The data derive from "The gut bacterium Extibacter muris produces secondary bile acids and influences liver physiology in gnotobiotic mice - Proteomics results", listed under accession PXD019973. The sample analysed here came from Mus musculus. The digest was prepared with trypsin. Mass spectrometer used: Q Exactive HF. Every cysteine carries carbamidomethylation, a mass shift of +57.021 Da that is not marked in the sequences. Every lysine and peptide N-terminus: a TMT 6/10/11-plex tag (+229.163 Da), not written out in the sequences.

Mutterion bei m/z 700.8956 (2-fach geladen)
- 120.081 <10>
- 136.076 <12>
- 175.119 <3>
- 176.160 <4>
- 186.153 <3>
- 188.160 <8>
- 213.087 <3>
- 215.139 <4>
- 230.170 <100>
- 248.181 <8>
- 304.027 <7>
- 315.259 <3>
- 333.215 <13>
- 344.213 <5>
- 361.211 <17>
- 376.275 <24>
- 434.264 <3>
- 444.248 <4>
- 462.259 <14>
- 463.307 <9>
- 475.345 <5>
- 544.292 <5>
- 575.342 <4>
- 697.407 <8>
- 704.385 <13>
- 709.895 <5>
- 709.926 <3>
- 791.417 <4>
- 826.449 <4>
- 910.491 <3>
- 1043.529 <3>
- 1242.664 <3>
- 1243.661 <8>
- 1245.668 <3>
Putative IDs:
- MTLESFSK: almost certain, 99%
Modified residues: only the fixed ones; Chemical formula: C57[13C]8H107N11[15N]2O18S; Monoisotopic mass: 1399.7787 Da; Precursor error: -1.5 ppm; Matched intensity: 71%; Bonds covered: 7 of 7; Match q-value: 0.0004; Taxon: Mus musculus; Order not shown by the fragments: none
Assignments: immonium F at 120.081, whole tag at 230.170, a1+ at 333.215, b1+ at 361.211, y1+ at 376.275, a2+ at 434.264, b2-H2O+ at 444.248, b2+ at 462.259, y2+ at 463.307, b3+ at 575.342, y4+ at 697.407, b4+ at 704.385, b5+ at 791.417, y5+ at 826.449